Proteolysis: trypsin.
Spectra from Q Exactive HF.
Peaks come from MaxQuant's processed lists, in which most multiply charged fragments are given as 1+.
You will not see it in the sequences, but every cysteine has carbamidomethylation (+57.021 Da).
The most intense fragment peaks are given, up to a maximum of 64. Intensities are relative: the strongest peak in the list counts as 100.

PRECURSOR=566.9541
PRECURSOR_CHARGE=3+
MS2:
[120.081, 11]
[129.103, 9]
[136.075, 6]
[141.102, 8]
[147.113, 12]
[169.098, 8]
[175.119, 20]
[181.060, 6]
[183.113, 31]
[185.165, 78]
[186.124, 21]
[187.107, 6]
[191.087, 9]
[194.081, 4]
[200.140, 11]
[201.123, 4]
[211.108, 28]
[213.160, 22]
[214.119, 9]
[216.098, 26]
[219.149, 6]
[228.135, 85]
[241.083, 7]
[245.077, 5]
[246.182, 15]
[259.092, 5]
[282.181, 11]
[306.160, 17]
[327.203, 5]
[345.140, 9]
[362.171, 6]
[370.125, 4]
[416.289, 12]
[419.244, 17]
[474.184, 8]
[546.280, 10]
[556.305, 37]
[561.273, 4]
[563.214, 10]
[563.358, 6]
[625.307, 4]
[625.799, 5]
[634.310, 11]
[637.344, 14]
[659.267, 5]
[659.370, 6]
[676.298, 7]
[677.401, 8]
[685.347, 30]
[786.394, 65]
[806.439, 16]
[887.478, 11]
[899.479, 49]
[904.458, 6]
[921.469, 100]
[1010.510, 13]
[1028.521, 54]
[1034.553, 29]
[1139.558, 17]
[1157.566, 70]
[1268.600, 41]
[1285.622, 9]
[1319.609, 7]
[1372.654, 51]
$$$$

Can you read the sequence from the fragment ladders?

Neutral precursor mass: 1697.840 Da, from m/z 566.9541 at charge 3+.

y ions read from the C-terminal end; the starting point is water plus a proton (19.018):
y1 175.119: +156.101 = R
y2 306.160: +131.041 = M
y3 419.244: +113.084 = L/I
y4 556.305: +137.061 = H
y5 685.347: +129.042 = E
y6 786.394: +101.047 = T
y7 899.479: +113.085 = L/I
y8 1028.521: +129.042 = E
y9 1157.566: +129.045 = E
y10 1285.622: +128.056 = Q
y11 1372.654: +87.032 = S
From the final y ion to the whole peptide (MH+): 326.19 = residues left unassigned

b fragments, read from the N-terminus, starting with one proton (1.007):
b2 228.135: +227.128 = a gap that fits A + R, or L/I + N, or Q + V (order open)
b3 327.203: +99.068 = V

So far the sequence reads [227.128 Da]VSQEELTEHLMR, with masses in place of the unread parts. Any L could be I.

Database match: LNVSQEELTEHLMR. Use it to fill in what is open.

Gap 227.128 -> LN (227.127)
The peptide's calculated mass is 1697.841 Da.

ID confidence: 0.99
Annotation: 169.098 internal VS-H2O; 175.119 y1; 186.124 internal NV-CO; 187.107 internal VS; 200.140 a2; 211.108 b2-NH3; 214.119 internal NV; 216.098 internal SQ; 228.135 b2; 241.083 internal EE-H2O; 259.092 internal EE; 306.160 y2; 327.203 b3; 345.140 internal SQE; 419.244 y3; 474.184 internal SQEE; 556.305 y4; 634.310 y10-H2O++; 685.347 y5; 786.394 y6; 899.479 y7; 1010.510 y8-H2O; 1028.521 y8; 1139.558 y9-H2O; 1157.566 y9; 1268.600 y10-NH3; 1285.622 y10; 1372.654 y11